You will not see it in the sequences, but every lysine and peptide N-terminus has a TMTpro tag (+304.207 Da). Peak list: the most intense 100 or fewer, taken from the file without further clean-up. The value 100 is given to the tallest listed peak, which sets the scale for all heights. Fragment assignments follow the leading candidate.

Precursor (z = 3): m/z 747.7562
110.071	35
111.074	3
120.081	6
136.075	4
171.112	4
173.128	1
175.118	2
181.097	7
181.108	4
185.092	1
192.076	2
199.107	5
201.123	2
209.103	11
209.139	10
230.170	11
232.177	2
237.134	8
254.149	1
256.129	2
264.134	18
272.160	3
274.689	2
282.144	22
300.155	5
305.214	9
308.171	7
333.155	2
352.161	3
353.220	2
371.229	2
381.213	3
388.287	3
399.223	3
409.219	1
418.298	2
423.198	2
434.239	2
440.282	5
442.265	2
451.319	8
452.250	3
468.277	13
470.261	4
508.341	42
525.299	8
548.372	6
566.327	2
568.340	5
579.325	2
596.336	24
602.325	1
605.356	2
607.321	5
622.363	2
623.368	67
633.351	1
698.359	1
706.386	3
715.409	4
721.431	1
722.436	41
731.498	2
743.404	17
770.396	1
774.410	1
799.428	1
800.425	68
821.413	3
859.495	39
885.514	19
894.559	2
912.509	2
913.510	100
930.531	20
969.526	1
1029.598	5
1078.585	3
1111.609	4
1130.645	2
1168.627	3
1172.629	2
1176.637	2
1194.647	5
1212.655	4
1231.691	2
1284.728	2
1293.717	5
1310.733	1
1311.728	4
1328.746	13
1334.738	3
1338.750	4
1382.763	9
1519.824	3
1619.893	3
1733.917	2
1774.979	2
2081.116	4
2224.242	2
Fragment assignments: y1+ = 451.319, y2+ = 508.341, y3+ = 623.368, y4+ = 722.436, y5+ = 859.495, y6+ = 930.531, y7+ = 1029.598, y8+ = 1130.645, y9+ = 1231.691, y10+ = 1328.746, b1+ = 468.277, b2+ = 525.299, b3+ = 596.336, b4+ = 743.404, b5+ = 800.425, b6+ = 913.510, b8+ = 1111.609, b9+ = 1212.655, b10+ = 1311.728, b11+ = 1382.763, b12+ = 1519.824, b14+ = 1733.917, y3-H2O+ = 605.356, y10-H2O+ = 1310.733, b9-H2O+ = 1194.647, b10-H2O+ = 1293.717, a1+ = 440.282, a3+ = 568.340, a4+ = 715.409, a6+ = 885.514, GL internal = 171.112, TV-CO internal = 173.128, PT-H2O internal = 181.097, AH-CO internal = 181.108, PT internal = 199.107, TV internal = 201.123, AH internal = 209.103, HV-CO internal = 209.139, HV internal = 237.134, TVA-H2O internal = 254.149, TVA internal = 272.160, PTT-H2O internal = 282.144, PTT internal = 300.155, VAH internal = 308.171, GAFG internal = 333.155, HVD internal = 352.161, PTTV internal = 399.223, TVAH internal = 409.219, AHVD internal = 423.198, PTTVA internal = 470.261, PTTVAH internal = 607.321, immonium H = 110.071, immonium F = 120.081, immonium Y = 136.075, intact tag = 305.214, immonium H 13C = 111.074
Proposed peptide: YGAFGLPTTVAHVDGK (99%)
Modified residues: only the fixed ones; Chemical formula: C91[13C]14H163N21[15N]4O28; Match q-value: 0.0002; Protein: Glutathione S-transferase kappa 1 (Gstk1, Q9DCM2); Taxon: Mus musculus; Observed mass: 2240.247 Da; Order taken from the database: none

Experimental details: In terms of species, the sample is from Mus musculus. Recorded for this sample: strain: C57BL/6J; genotype: wild type; mixed in run: ages 6, 15, 24 and 30 months. The sample was digested using trypsin. Source instrument: Orbitrap Fusion Lumos.